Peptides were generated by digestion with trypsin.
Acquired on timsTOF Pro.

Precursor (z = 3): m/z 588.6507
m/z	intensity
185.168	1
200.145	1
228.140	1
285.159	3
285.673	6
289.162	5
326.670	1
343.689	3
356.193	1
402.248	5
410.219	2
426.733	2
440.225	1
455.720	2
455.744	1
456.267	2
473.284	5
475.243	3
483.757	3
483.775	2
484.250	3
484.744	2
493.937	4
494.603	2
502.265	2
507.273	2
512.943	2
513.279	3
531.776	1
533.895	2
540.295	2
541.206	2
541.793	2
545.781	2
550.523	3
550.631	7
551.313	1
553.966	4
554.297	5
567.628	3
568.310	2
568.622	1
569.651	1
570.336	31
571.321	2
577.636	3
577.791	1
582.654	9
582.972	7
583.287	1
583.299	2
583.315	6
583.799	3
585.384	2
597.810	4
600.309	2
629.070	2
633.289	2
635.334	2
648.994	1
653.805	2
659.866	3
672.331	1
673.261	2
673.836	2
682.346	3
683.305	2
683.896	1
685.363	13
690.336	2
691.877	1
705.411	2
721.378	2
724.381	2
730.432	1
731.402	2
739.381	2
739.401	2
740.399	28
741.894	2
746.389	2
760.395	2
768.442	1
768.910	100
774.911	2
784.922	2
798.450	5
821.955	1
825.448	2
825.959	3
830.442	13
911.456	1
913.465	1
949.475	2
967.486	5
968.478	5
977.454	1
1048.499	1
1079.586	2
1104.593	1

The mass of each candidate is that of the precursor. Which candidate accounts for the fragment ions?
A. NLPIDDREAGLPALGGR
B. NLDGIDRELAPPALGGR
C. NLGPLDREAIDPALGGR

C
Totals of matched b and y ions: 8 for A, 8 for B and 17 for C.

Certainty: secure
Identified fragments: b3+ (285.159) | y6++ (285.673) | y3+ (289.162) | y4+ (402.248) | y9-NH3++ (426.733) | y5+ (473.284) | b9-NH3++ (475.243) | b9++ (483.757) | y14+++ (493.937) | y15+++ (512.943) | y15+++ isotope (513.279) | b10-NH3++ (531.776) | b10++ (540.295) | y6+ (570.336) | parent-H2O+++ (582.654) | parent-NH3+++ (582.972) | b11++ (597.810) | y12++ (635.334) | y7+ (685.363) | y13++ (691.877) | y14-H2O++ (731.402) | y14++ (740.399) | y15-NH3++ (760.395) | y15++ (768.910) | y8+ (798.450) | y16++ (825.448) | b9-NH3+ (949.475) | b10+ (1079.586)